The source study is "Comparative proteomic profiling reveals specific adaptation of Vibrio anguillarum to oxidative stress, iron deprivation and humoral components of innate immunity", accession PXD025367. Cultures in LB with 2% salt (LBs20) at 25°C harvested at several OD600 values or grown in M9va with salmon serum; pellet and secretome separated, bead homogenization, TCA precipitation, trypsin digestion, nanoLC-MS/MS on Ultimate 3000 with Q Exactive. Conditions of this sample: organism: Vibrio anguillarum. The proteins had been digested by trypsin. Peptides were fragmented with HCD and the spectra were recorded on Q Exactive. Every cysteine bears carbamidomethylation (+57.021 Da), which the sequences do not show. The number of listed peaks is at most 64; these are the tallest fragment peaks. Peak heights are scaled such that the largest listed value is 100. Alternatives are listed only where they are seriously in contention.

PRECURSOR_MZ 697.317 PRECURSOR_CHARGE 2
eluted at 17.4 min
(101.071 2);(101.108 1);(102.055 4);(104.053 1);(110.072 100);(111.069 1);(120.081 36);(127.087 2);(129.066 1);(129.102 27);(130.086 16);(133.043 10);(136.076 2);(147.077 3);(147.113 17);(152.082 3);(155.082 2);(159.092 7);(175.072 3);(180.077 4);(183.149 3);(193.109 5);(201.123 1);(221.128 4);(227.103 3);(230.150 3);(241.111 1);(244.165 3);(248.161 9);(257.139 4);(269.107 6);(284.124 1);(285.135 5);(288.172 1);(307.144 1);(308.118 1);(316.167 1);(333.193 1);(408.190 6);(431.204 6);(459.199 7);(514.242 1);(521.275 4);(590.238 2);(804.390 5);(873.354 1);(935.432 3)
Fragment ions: 147.11 [y1 +K], 248.16 [y2 +T], 408.19 [y3 +C], 521.28 [y4 +L], 804.39 [y7 +GPE], 935.43 [y8 +M], 175.07 [b2 +SS], 459.20 [b4 +FH], 590.24 [b5 +M], 873.35 [b8 +GPE], 129.10 [y1-18], 130.09 [y1-17], 230.15 [y2-18], 147.08 [a2], 431.20 [a4], 127.09 [int(GP-28)], 155.08 [int(GP)], 227.10 [int(PE)], 241.11 [int(HM-28)], 257.14 [int(FH-28)], 269.11 [int(HM)], 284.12 [int(GPE)], 285.14 [int(FH)], 101.11 [imm. K], 102.06 [imm. E], 104.05 [imm. M], 110.07 [imm. H], 120.08 [imm. F], 133.04 [imm. C(cam)]
Call: SSFHMGPELCTK
Confidence: 99%
Theoretical neutral mass: 1392.6166 Da